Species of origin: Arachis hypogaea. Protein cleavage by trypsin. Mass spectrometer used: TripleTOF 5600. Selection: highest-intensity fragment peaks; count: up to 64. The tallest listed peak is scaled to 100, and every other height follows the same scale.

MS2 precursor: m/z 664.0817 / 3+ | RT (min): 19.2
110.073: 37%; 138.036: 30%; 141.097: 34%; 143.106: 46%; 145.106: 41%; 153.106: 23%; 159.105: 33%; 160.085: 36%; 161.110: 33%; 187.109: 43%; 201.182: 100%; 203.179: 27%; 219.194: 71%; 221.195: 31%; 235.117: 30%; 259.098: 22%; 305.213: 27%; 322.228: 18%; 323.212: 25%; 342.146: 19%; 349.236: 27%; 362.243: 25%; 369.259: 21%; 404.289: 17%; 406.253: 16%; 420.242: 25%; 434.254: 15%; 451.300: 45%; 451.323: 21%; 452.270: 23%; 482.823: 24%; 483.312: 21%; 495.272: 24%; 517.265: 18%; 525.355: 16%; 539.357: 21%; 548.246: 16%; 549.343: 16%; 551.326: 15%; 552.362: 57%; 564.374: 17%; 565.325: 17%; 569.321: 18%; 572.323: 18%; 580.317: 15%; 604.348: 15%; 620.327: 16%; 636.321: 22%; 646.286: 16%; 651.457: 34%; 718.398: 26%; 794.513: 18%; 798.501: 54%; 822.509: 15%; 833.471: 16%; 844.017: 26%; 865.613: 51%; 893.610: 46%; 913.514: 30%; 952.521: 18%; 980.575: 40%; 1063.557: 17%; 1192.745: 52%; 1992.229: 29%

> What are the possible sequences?
[+304.2054]-K[+304.2054]GVAIN[+0.9840]FVTK[+304.2054] 99%

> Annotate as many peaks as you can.
305.213: intact tag
369.259: b1^2
451.323: y1
482.823: b4^2
539.357: b5^2
552.362: y2
798.501: y4
865.613: a3
893.610: b3
913.514: y5
1192.745: b6